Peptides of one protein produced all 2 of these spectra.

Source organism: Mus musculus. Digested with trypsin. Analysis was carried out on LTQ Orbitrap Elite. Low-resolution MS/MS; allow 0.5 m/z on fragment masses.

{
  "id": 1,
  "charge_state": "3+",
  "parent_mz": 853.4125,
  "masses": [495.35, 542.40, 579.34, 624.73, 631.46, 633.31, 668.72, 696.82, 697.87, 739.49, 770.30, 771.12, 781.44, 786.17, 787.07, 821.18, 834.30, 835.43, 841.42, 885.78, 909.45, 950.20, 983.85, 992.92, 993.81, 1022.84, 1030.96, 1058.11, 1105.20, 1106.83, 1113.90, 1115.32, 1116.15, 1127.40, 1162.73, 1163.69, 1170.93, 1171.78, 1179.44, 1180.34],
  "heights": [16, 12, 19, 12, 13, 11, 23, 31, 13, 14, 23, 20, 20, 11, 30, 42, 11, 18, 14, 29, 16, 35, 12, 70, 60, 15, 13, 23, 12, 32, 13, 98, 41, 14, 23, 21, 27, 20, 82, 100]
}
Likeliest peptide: SLEDESQETFGSLEK(+8.01)ENLESLR(+10.01) (0.99)
Ion assignments: a6 or y16 3+ 633.31 | y11 2+ 668.72 | y12 2+ 696.82 | y13 2+ 770.30 | y20 3+ 787.07 | y14 2+ 821.18 | y15 2+ 885.78 | b16 2+ 909.45 | y17 2+ 992.92 | b18 2+ 1022.84 | y19 2+ 1115.32 | y20 2+ 1179.44

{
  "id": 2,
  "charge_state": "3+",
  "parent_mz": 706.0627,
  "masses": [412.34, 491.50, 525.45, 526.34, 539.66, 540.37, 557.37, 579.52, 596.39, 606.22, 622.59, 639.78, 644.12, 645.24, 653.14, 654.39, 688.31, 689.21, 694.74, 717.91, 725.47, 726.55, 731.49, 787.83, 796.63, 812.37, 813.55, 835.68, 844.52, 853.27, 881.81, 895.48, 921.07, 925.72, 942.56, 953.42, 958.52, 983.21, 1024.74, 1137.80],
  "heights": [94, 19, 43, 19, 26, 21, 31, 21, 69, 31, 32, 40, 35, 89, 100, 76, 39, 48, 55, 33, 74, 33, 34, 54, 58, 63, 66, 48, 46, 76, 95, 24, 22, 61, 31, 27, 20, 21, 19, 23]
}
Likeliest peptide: VK(+8.01)TLEEQNQLLSAELGGLR(+10.01) (0.99)
Ion assignments: y4 412.34 | y5 525.45 | y5 iso1 526.34 | b9 2+ 539.66 | b5 579.52 | b10 2+ 596.39 | b11 2+ 653.14 | y6 654.39 | y7 725.47 | y7 iso1 726.55 | b14 2+ 796.63 | y8 812.37 | b15 2+ 853.27 | b16 2+ 881.81 | y9 925.72

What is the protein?
Nestin (Nes, Q6P5H2).